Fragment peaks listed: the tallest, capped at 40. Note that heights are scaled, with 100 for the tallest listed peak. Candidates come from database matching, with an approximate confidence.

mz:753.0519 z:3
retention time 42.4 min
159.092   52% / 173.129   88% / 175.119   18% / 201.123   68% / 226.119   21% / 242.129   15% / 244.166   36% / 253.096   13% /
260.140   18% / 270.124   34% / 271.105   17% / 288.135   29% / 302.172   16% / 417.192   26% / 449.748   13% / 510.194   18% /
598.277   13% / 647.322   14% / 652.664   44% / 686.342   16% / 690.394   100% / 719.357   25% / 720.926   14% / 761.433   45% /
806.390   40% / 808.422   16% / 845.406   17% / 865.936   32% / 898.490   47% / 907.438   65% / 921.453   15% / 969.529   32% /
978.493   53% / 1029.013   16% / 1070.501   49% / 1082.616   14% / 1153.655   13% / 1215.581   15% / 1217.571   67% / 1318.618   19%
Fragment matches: y1 at 175.119 | y6 at 690.394 | y7 at 761.433 | y8 at 898.490 | y8(2+) at 449.748 | y9 at 969.529 | y10 at 1082.616 | y11 at 1153.655 | y15(2+) at 808.422 | y16(2+) at 865.936 | y18(2+) at 978.493 | y18(3+) at 652.664 | y19(2+) at 1029.013 | y19(3+) at 686.342 | b2 at 201.123 | b3 at 302.172 | y17-17(2+) at 921.453 | a2 at 173.129 | int(PQ) at 226.119
Rank 1: TVTPQDNGYQALAHAPVVYGR (confident, 99%)
Molecular formula: C100H153N29O31
Precursor error: +2.3 ppm
Intensity explained: 53%
Bonds covered: 11 of 20
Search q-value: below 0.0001
Protein's organism: Frankia alni
Stretches of unproven order: T1-V2, P4-Q5, N7-Q10, P16-G20

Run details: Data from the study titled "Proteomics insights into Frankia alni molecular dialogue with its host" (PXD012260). Material from Frankia alni ACN14a was analysed. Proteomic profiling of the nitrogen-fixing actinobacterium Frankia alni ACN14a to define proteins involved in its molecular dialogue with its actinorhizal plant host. Sample conditions: strain: ACN14a. Protein digestion was performed with trypsin. Instrument: Q Exactive.